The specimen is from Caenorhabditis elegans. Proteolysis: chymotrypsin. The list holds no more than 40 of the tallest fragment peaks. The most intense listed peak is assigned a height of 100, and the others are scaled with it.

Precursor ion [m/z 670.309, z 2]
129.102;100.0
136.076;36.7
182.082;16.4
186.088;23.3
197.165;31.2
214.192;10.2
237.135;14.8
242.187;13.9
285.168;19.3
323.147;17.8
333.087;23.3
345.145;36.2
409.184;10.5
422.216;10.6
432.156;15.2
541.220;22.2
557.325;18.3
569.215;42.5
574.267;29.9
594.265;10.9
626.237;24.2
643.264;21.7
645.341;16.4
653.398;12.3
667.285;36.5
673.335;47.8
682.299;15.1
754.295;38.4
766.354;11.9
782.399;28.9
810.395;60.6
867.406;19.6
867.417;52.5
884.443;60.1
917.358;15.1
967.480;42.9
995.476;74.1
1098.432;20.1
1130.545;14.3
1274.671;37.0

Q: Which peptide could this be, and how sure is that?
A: KIC[Carbamidomethyl]GDVHGQYY
Probability: 99%

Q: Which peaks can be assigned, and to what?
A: {"Imm-Y": 136.08, "y1": 182.08, "a2": 214.19, "b2": 242.19, "internal-HGQ": 323.15, "internal-C[Carbamidomethyl]GD": 333.09, "y2": 345.15, "internal-GDVH": 409.18, "internal-VHGQ": 422.22, "internal-C[Carbamidomethyl]GDV": 432.16, "b5": 574.27, "a6": 645.34, "y5": 667.29, "b6": 673.34, "y6": 766.35, "a7": 782.40, "b7": 810.40, "b8": 867.42, "a9": 967.48, "b9": 995.48, "y9": 1098.43}

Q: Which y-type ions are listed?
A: y1, y2, y5, y6 and y9.

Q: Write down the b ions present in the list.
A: b2, b5, b6, b7, b8 and b9.

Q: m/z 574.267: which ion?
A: It is b5 at m/z 574.267: the first 5 residues (KICGD), charge 1+.

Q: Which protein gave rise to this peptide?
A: Serine/threonine-protein phosphatase PP1-beta (gsp-2, P48727), residues 59 to 69.